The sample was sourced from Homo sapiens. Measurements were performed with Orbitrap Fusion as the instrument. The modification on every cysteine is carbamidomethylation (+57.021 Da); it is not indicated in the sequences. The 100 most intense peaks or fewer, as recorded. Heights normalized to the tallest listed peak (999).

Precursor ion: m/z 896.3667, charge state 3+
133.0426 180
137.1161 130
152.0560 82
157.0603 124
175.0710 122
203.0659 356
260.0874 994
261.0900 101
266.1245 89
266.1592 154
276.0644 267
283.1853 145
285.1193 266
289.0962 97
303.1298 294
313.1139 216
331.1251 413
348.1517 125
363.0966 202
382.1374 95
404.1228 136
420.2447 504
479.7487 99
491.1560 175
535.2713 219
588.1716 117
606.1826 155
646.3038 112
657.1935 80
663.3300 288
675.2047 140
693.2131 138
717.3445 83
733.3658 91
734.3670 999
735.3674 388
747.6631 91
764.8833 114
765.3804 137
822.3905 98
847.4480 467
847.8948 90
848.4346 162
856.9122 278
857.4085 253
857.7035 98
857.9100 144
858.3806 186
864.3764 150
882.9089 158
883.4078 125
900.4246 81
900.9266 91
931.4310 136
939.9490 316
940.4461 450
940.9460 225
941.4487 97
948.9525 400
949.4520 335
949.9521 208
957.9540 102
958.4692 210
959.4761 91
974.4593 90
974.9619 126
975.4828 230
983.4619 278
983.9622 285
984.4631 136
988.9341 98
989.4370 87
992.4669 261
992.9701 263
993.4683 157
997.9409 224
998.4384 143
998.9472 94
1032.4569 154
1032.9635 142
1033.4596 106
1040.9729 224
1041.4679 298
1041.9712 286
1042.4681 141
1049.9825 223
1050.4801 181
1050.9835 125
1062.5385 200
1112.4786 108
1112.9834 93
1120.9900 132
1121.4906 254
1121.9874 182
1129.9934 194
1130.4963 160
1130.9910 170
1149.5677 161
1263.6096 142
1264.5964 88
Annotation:
| m/z | ion |
|---|---|
| 283.1853 | y2 +QK[Label:13C(6)15N(2)] |
| 420.2447 | y3 +H |
| 535.2713 | y4 +D |
| 663.3300 | y5 +Q |
| 734.3670 | y6 +A |
| 847.4480 | y7 +I |
| 1062.5385 | y9 +SQ |
| 1149.5677 | y10 +S |
| 1263.6096 | y11 +N |
| 764.8833 | y13^2+ +K[Label:13C(6)15N(2)]E |
| 822.3905 | y14^2+ +D |
| 997.9409 | y17^2+ +PSS[Phospho] |
| 203.0659 | b2 +SD |
| 260.0874 | b3 +G |
| 331.1251 | b4 +A |
| 491.1560 | b5 +C |
| 606.1826 | b6 +D |
| 693.2131 | b7 +S |
| 137.1161 | y1-18 |
| 266.1592 | y2-17 |
| 646.3038 | y5-17 |
| 717.3445 | y6-17 |
| 479.7487 | y8-17^2+ |
| 856.9122 | y15-98^2+ |
| 900.4246 | y16-98^2+ |
| 948.9525 | y17-98^2+ |
| 988.9341 | y17-18^2+ |
| 992.4669 | y18-98^2+ |
| 1032.4569 | y18-18^2+ |
| 1049.9825 | y19-98^2+ |
| 1129.9934 | y20-98^2+ |
| 313.1139 | b4-18 |
| 588.1716 | b6-18 |
| 675.2047 | b7-18 |
| 175.0710 | a2 |
| 303.1298 | a4 |
| 266.1245 | internal HQ |
| 276.0644 | internal CD |
| 289.0962 | internal GAC |
| 363.0966 | internal CDS |
| 404.1228 | internal DGAC |
| 133.0426 | imm(C(cam)) |
| 261.0900 | b3 13C |
| 735.3674 | y6 13C |
| 765.3804 | y13^2+ 13C |
| 857.4085 | y15-98^2+ 13C |
| 857.9100 | y15-98^2+ 13C2 |
| 900.9266 | y16-98^2+ 13C |
| 949.4520 | y17-98^2+ 13C |
| 949.9521 | y17-98^2+ 13C2 |
| 989.4370 | y17-18^2+ 13C |
| 992.9701 | y18-98^2+ 13C |
| 993.4683 | y18-98^2+ 13C2 |
| 998.4384 | y17^2+ 13C |
| 998.9472 | y17^2+ 13C2 |
| 1032.9635 | y18-18^2+ 13C |
| 1033.4596 | y18-18^2+ 13C2 |
| 1050.4801 | y19-98^2+ 13C |
| 1050.9835 | y19-98^2+ 13C2 |
| 1130.4963 | y20-98^2+ 13C |
| 1130.9910 | y20-98^2+ 13C2 |
| 1264.5964 | y11 13C |
Assignment: SDGACDSPSS[Phospho]DK[Label:13C(6)15N(2)]ENSSQIAQDHQK[Label:13C(6)15N(2)] (0.90); else SDGACDSPS[Phospho]SDK[Label:13C(6)15N(2)]ENSSQIAQDHQK[Label:13C(6)15N(2)] (0.05)
Same sequence; the site is what is uncertain.
PTMs: phosphorylation on S10, a heavy SILAC label on K12 and a heavy SILAC label on K24 | Bonds covered: 17 of 23 | Organism: Homo sapiens | Observed mass: 2686.078 Da | Residues the ladder does not order: S1-D2, P8-S10, K12-E13, S16-Q17, Q23-K24